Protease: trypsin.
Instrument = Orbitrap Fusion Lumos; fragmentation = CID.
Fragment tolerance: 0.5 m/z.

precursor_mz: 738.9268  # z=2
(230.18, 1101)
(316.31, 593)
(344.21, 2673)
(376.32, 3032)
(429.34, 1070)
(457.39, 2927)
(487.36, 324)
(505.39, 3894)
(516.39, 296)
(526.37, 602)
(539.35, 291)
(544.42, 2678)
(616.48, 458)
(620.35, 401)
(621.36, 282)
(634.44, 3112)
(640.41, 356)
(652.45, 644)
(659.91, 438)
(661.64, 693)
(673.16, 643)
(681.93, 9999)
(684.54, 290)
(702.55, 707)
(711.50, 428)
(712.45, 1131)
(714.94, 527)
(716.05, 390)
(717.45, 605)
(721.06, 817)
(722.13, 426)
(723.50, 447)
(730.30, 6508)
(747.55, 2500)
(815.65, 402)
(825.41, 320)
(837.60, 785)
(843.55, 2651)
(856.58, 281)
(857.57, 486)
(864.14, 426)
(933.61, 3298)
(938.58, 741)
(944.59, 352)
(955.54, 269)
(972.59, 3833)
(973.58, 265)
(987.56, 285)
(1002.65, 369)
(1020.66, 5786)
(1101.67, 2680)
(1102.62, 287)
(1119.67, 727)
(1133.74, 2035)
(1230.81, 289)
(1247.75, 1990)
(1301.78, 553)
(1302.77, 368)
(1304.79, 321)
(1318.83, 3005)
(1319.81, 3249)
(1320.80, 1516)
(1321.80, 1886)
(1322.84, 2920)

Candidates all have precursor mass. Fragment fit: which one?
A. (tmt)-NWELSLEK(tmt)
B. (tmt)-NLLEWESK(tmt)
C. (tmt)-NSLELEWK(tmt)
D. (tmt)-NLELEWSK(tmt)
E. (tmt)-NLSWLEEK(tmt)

E, i.e. (tmt)-NLSWLEEK(tmt). Count the b and y ions that match: 6 for A, 6 for B, 7 for C, 6 for D and 14 for E.

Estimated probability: 0.99
Annotated peaks:
a1	316.31
b1	344.21
y1	376.32
a2	429.34
b2	457.39
y2-H2O	487.36
y2	505.39
a3	516.39
b3-H2O	526.37
b3	544.42
y3-H2O	616.48
y3	634.44
a4	702.55
b4-H2O	712.45
parent-H2O++	730.30
y4	747.55
a5	815.65
b5	843.55
y5	933.61
a6	944.59
b6-NH3	955.54
b6	972.59
b6 iso1	973.58
y6-H2O	1002.65
y6	1020.66
b7	1101.67
b7 iso1	1102.62
y7	1133.74